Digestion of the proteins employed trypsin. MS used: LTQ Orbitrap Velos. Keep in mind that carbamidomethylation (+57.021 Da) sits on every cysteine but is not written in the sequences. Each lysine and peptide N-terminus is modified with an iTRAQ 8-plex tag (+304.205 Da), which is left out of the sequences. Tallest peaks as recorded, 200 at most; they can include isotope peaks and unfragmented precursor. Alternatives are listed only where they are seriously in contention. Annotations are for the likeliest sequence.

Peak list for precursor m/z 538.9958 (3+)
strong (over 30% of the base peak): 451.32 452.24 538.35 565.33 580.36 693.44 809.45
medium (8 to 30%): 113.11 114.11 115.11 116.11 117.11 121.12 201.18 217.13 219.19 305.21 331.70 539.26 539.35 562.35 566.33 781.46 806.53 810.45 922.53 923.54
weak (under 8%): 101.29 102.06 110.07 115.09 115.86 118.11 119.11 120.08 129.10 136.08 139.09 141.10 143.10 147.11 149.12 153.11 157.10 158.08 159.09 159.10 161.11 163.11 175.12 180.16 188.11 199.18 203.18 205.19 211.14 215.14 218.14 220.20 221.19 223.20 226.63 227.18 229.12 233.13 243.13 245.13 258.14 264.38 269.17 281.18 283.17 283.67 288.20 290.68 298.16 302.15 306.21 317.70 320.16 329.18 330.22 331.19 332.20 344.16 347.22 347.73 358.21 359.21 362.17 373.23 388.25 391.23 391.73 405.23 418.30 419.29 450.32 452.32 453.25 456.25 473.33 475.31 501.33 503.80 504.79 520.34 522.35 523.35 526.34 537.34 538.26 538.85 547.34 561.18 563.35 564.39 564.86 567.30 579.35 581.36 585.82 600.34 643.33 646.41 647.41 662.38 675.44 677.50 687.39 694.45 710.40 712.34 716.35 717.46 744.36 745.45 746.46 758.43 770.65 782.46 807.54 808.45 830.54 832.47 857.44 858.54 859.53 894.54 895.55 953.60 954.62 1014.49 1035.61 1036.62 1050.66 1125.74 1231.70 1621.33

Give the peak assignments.
y1 +K at 451.32 | y2 +E at 580.36 | y2++ at 290.68 | y3 +L at 693.44 | y3++ at 347.22 | y4 +L at 806.53 | y5 +F at 953.60 | y6 +P at 1050.66 | b1 +M[+15.9949] at 452.24 | b2 +L at 565.33 | b3 +P at 662.38 | b4 +F at 809.45 | b5 +L at 922.53 | b6 +L at 1035.61 | y2-H2O at 562.35 | y3-H2O at 675.44 | b2-CH4SO at 501.33 | b4-CH4SO at 745.45 | b5-CH4SO at 858.54 | a2 at 537.34 | a4 at 781.46 | a5 at 894.54 | LL-CO internal at 199.18 | LP internal at 211.14 | LE-CO internal at 215.14 | PF-CO internal at 217.13 | LL internal at 227.18 | LE internal at 243.13 | PF internal at 245.13 | LPF internal at 358.21 | imm E at 102.06 | tag ion at 305.21 | reporter ion at 113.11 | reporter ion at 114.11 | reporter ion at 115.11 | reporter ion at 116.11 | reporter ion at 117.11 | reporter ion at 118.11 | reporter ion at 119.11 | reporter ion at 121.12 | PF-CO internal iso1 at 218.14 | tag ion iso1 at 306.21 | LPF internal iso1 at 359.21 | y1 iso1 at 452.32 | b1 iso1 at 453.25 | y2-H2O iso1 at 563.35 | b2 iso1 at 566.33 | y2 iso1 at 581.36 | y3 iso1 at 694.45 | b4-CH4SO iso1 at 746.46 | a4 iso1 at 782.46 | y4 iso1 at 807.54 | b4 iso1 at 810.45 | a5 iso1 at 895.55 | b5 iso1 at 923.54 | b6 iso1 at 1036.62

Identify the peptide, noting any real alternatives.
M[+15.9949]LPFLLEK, 0.99

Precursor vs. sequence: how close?
The calculated m/z equals 538.9965; accordingly, the error equals -1.3 ppm.

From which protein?
Uncharacterized protein (PHATRDRAFT_bd748, B7S488), residues 99 to 106.

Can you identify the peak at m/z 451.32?
m/z 451.32 is labelled y1, which refers to the last residue (K), charge 1+.

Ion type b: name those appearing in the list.
b1, b2, b3, b4, b5 and b6.